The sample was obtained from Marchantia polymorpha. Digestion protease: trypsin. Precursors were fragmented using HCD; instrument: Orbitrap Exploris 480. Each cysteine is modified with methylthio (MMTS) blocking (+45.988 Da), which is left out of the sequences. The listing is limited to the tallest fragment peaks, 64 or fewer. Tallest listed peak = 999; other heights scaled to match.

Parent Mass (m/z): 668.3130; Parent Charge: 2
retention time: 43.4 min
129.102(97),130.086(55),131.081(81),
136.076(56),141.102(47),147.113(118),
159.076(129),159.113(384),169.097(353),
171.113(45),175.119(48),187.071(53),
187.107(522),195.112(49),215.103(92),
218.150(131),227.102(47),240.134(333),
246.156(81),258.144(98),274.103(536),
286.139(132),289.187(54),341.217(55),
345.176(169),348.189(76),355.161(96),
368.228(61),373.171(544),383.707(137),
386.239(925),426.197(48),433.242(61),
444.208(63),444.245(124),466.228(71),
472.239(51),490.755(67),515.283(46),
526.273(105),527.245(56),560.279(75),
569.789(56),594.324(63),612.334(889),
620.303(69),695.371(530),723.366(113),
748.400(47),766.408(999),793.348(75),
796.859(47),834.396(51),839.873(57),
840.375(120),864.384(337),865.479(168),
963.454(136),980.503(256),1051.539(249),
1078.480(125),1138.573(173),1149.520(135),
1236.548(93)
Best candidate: VSADVAT(ph)PEPAAK [very high]
Mods: phosphorylation on T7 | Theoretical neutral mass: 1334.6119 Da | Backbone bonds with an ion: 12 of 12 | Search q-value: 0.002 | Precursor neutral mass: 1334.611 Da | Order taken from the database: none
Peak assignments: {"129.102": "y1-H2O", "130.086": "y1-NH3", "131.081": "internal-SA-CO", "147.113": "y1", "159.076": "internal-SA", "159.113": "a2", "169.097": "b2-H2O", "171.113": "internal-VA", "187.071": "internal-AD", "187.107": "b2", "215.103": "internal-DV", "218.150": "y2", "227.102": "internal-PE", "240.134": "b3-H2O", "258.144": "b3", "274.103": "internal-SAD", "286.139": "internal-ADV", "289.187": "y3", "345.176": "a4", "348.189": "y7-H3PO4 2+", "355.161": "b4-H2O", "368.228": "y4-H2O", "373.171": "b4", "383.707": "y8-H3PO4 2+", "386.239": "y4", "433.242": "y9-H3PO4 2+", "444.245": "a5", "466.228": "internal-PEPAA", "472.239": "b5", "490.755": "y10-H3PO4 2+", "515.283": "y5", "526.273": "y11-H3PO4 2+", "569.789": "y12-H3PO4 2+", "594.324": "y6-H2O", "612.334": "y6", "695.371": "y7-H3PO4", "723.366": "b8-H3PO4", "766.408": "y8-H3PO4", "793.348": "y7", "864.384": "y8", "865.479": "y9-H3PO4", "963.454": "y9", "980.503": "y10-H3PO4", "1051.539": "y11-H3PO4", "1078.480": "y10", "1138.573": "y12-H3PO4", "1149.520": "y11", "1236.548": "y12"}